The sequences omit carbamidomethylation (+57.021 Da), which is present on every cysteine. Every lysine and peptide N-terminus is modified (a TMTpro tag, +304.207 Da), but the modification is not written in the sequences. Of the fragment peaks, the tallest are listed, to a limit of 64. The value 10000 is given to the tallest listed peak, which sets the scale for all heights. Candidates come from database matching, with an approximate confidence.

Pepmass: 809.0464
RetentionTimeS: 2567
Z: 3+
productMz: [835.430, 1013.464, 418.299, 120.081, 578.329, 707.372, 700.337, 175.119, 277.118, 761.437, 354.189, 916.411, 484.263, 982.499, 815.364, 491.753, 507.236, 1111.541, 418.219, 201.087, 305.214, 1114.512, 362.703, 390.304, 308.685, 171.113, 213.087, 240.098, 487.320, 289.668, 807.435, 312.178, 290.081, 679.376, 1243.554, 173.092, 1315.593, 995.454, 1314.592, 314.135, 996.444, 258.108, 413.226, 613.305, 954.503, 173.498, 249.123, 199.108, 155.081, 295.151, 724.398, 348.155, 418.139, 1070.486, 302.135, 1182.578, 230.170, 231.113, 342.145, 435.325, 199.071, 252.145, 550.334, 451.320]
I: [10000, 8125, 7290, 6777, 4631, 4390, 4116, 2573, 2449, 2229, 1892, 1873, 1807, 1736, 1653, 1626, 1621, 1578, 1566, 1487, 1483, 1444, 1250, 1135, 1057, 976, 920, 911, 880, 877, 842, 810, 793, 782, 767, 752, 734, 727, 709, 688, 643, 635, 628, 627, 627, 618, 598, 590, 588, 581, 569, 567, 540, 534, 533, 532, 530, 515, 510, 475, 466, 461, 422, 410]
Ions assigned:
* 175.12 = y1+
* 312.18 = y2+
* 413.23 = y3+
* 484.26 = y4+
* 613.31 = y5+
* 700.34 = y6+
* 815.36 = y7+
* 916.41 = y8+
* 1013.46 = y9+
* 507.24 = y9++
* 1114.51 = y10+
* 1243.55 = y11+
* 1314.59 = y12+
* 418.30 = b1+
* 578.33 = b2+
* 707.37 = b3+
* 835.43 = b4+
* 982.50 = b5+
* 1111.54 = b6+
* 1182.58 = b7+
* 295.15 = y2-NH3+
* 995.45 = y9-H2O+
* 996.44 = y9-NH3+
* 390.30 = a1+
* 550.33 = a2+
* 679.38 = a3+
* 807.44 = a4+
* 954.50 = a5+
* 155.08 = AT-H2O internal
* 171.11 = TP-CO internal
* 173.09 = AT internal
* 199.11 = TP internal
* 201.09 = EA internal
* 240.10 = EQ-H2O internal
* 249.12 = FE-CO internal
* 258.11 = EQ internal
* 277.12 = FE internal
* 290.08 = CE internal
* 302.14 = AET internal
* 314.14 = PTD internal
* 348.16 = FEA internal
* 418.14 = CEQ internal
* 120.08 = immonium F
* 305.21 = intact tag
* 1315.59 = y12+ M+1
Likeliest peptide: ICEQFEAETPTDSEATHR (99%)
Mods: only the fixed ones | Elemental formula: C95[13C]7H158N26[15N]2O38S | Monoisotopic mass: 2424.1188 Da | Error: -0.6 ppm | Intensity explained: 83% | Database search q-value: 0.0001 | Precursor neutral mass: 2424.117 Da

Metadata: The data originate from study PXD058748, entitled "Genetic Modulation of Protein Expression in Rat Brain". This sample is of Rattus norvegicus origin. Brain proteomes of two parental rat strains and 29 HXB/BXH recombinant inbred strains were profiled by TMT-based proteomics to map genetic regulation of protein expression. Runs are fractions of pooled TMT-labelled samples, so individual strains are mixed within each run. Recorded for this sample: material: whole brain. Enzyme: trypsin. Which instrument and fragmentation? Orbitrap Fusion and HCD.